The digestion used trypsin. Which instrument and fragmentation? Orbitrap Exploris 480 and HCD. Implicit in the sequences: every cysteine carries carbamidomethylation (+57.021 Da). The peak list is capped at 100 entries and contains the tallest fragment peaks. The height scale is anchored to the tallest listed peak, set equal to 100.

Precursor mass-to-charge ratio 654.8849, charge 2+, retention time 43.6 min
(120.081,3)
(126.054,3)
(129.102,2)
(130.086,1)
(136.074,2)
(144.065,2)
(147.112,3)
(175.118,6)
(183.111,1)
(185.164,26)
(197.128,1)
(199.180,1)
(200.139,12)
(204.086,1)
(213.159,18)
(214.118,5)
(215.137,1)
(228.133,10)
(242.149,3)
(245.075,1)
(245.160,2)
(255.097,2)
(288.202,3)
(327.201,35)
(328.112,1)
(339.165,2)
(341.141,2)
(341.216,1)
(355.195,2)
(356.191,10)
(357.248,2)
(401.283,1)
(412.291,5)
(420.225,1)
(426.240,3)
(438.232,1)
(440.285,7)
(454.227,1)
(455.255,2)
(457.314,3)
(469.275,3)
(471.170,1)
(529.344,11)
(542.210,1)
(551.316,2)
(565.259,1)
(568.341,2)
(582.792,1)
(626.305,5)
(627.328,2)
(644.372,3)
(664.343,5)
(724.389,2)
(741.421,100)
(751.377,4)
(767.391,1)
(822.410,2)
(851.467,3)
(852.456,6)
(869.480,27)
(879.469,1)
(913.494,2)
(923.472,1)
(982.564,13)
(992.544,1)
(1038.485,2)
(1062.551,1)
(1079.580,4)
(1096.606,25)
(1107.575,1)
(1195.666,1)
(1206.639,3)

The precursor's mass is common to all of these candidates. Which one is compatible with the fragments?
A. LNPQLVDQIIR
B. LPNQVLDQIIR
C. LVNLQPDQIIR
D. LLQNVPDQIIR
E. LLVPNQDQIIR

C; LVNLQPDQIIR. Ion types: b and y; matched: 7 for A, 6 for B, 14 for C, 9 for D and 6 for E.

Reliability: 0.99
Assignments: y1 (175.12), a2 (185.16), int. NL-CO (200.14), b2 (213.16), int. VN (214.12), int. NL (228.13), int. LQ (242.15), y2 (288.20), b3 (327.20), int. QPD (341.14), int. NLQ (356.19), y3 (401.28), a4 (412.29), y7-H2O²⁺ (426.24), b4 (440.29), int. LQPD (454.23), y4 (529.34), b5-NH3 (551.32), b5 (568.34), y5 (644.37), y6-NH3 (724.39), y6 (741.42), y7-H2O (851.47), y7-NH3 (852.46), y7 (869.48), y8 (982.56), y9-NH3 (1079.58), y9 (1096.61), y10 (1195.67)